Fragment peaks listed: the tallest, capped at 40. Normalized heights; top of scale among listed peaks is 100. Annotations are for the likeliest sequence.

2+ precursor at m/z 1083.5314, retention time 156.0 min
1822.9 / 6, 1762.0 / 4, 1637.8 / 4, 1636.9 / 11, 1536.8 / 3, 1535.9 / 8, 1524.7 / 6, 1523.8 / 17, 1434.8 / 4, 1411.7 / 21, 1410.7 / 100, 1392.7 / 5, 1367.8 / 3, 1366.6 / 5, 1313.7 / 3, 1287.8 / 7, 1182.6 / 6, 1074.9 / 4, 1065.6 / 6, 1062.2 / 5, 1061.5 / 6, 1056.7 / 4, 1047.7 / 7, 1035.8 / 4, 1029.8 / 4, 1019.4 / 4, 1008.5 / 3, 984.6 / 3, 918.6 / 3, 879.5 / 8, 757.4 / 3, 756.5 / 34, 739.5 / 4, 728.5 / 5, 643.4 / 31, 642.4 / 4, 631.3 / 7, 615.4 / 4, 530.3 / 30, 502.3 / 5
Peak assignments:
631.3: y5
879.5: y7
1008.5: y8
1182.6: y10
1313.7: y11
1410.7: y12
1523.8: y13
1636.9: y14
1822.9: y16
530.3: b3
643.4: b4
756.5: b5
984.6: b7
1287.8: b10
1434.8: b11
1535.9: b12
1762.0: b14
1392.7: y12-H2O
739.5: b5-NH3
502.3: a3
615.4: a4
728.5: a5
757.4: b5 13C
1411.7: y12 13C
1524.7: y13 13C
1536.8: b12 13C
1637.8: y14 13C
Sequences that fit:
1. [TMT6plex]-NGEIIPMSSEFTPETER (0.99)
Formula: C90[13C]4H149N22[15N]O33S; Theoretical neutral mass: 2165.0513 Da; Explained intensity: 85%; Bond coverage: 11 of 16; From protein: Protein phosphatase 1H (Ppm1h, Q3UYC0); Position in protein: 295-311; Organism: Mus musculus; Precursor neutral mass: 2165.048 Da; Stretches of unproven order: G2-E3, P13-E14, T15-R17

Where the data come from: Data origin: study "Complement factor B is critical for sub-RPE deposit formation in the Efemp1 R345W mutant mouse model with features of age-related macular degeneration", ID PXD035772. The sample material stems from Mus musculus. Proteins were subjected to digestion with trypsin. The mass spectrometer used was Orbitrap Fusion Lumos, with CID as the fragmentation method. Low-resolution MS/MS; allow 0.5 m/z on fragment masses.